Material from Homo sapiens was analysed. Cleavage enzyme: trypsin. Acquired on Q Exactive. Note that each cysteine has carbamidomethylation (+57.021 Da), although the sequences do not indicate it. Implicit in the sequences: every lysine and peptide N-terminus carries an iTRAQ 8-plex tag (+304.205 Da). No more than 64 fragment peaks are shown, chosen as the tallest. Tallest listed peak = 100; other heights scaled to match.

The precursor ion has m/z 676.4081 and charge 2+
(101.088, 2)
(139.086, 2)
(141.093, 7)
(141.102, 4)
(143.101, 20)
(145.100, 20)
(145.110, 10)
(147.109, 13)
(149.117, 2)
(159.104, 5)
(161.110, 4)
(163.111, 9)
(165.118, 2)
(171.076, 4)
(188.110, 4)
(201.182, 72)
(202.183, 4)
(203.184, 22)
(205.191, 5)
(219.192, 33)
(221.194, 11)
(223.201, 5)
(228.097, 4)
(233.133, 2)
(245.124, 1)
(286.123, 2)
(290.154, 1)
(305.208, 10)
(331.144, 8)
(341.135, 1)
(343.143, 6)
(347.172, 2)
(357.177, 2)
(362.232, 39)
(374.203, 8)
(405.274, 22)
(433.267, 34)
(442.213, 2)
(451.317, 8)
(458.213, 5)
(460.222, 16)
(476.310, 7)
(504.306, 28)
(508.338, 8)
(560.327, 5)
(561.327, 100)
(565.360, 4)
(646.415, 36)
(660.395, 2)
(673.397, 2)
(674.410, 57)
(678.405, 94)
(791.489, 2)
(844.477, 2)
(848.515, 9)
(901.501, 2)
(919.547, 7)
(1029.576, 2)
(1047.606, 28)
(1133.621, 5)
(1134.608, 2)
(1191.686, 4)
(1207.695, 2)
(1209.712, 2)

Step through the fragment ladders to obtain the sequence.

Precursor m/z 676.4081 at 2+ works out to 1350.802 Da neutral mass.

y series, read from the C-terminus, beginning at water plus a proton (19.018):
y1 451.317: +432.299 = K(+304.21)
y2 508.338: +57.021 = G
y3 565.360: +57.022 = G
y4 678.405: +113.045 = P(+15.99)
y5 791.489: +113.084 = L/I
y6 848.515: +57.026 = G
y7 919.547: +71.032 = A
What remains between the final y ion and the whole peptide (MH+)? 432.26 = possibly Q, or A + G, after taking off the terminal +304.21

b-ion ladder, read starting at the N-terminus, from a single proton (1.007):
b1 362.232: +361.225 = G with the terminal +304.21
b2 433.267: +71.035 = A
b3 504.306: +71.039 = A
b4 561.327: +57.021 = G
b5 674.410: +113.083 = L/I
b(n) 844.477: +170.067 = residues left unassigned
b(n) 901.501: +57.024 = G
From the last b ion to the whole peptide (MH+ - H2O): 432.30 = K(+304.21)

Peptide match GAAGIP(+15.99)GGK; calc. mass 1350.808 Da. The steps do not tell L from I, so the letters chosen there are not shown by the ladders.

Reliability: 0.90
Matched peaks: 561.327 [b4+], 678.405 [y4+], 674.410 [b5+], 362.232 [b1+], 646.415 [a5+], 433.267 [b2+], 504.306 [b3+], 405.274 [a2+], 848.515 [y6+], 451.317 [y1+], 508.338 [y2+], 476.310 [a3+], 919.547 [y7+], 228.097 [P(+15.99)GG internal], 565.360 [y3+], 171.076 [P(+15.99)G internal], 901.501 [b8+], 791.489 [y5+], 844.477 [b7+], 660.395 [y4-H2O+]